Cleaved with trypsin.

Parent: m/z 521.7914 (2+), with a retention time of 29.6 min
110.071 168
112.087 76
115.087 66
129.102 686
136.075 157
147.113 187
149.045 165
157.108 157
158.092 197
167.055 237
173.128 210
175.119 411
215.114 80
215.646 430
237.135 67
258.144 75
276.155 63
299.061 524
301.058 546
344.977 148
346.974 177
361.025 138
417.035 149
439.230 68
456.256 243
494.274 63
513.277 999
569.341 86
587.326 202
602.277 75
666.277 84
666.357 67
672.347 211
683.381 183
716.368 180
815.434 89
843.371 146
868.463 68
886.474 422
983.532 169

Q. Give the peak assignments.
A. 175.119 = y1 +R | 587.326 = y5 | 716.368 = y6 +E | 815.434 = y7 +V | 886.474 = y8 +A | 456.256 = b4 | 569.341 = b5 +L | 683.381 = b6 +N | 868.463 = b8 +QG | 157.108 = y1-18 | 158.092 = y1-17 | 215.114 = y2-17 | 439.230 = b4-17 | 666.357 = b6-17 | 513.277 = p-17^2 | 112.087 = immonium R-17

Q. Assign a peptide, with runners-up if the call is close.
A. RAVELNQGR - 99%

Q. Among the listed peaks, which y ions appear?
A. y1, y5, y6, y7 and y8.

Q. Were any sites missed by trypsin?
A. 1, after R1.

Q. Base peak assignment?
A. That's p-17^2 at m/z 513.277, in other words the whole peptide after loss of ammonia.

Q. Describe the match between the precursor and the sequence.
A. Since the calculated m/z is 521.7912, the error works out to +0.3 ppm.